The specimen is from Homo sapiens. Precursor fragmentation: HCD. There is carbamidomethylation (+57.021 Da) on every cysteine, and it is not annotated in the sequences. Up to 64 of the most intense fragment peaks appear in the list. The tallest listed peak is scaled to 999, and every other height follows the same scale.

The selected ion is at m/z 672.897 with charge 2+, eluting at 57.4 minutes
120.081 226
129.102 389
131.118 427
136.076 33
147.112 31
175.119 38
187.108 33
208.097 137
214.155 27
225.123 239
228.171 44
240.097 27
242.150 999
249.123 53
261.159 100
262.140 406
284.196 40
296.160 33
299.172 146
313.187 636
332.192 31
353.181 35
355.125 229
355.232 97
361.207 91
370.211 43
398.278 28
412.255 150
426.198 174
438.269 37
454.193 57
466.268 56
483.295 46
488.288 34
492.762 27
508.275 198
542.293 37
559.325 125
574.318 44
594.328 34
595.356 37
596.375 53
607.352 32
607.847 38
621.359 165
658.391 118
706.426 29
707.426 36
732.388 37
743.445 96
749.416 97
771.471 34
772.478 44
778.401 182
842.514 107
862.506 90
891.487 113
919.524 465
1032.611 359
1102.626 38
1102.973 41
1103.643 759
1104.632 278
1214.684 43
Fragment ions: imm. F at 120.081; a2 at 214.155; b2-NH3 at 225.123; VK internal at 228.171; b2 at 242.150; LF internal at 261.159; y2 at 262.140; LGL internal at 284.196; b3-NH3 at 296.160; GLQ internal at 299.172; b3 at 313.187; LQL internal at 355.232; y3 at 361.207; QALG internal at 370.211; LGLQ internal at 412.255; b5-NH3 at 466.268; b5 at 483.295; QLFV internal at 488.288; y4 at 508.275; b6 at 596.375; y11-H2O++ at 607.352; y11-NH3++ at 607.847; y5 at 621.359; b7-H2O at 706.426; y6-NH3 at 732.388; y6 at 749.416; y7 at 862.506; y8 at 919.524; y9 at 1032.611; y10 at 1103.643; y11-NH3 at 1214.684
Candidates:
1. LQALGLQLFVKD - confident
Formula: C63H105N15O17
Calculated monoisotopic mass: 1343.7813 Da
Explained intensity: 65%
Cleavages seen: 9 of 11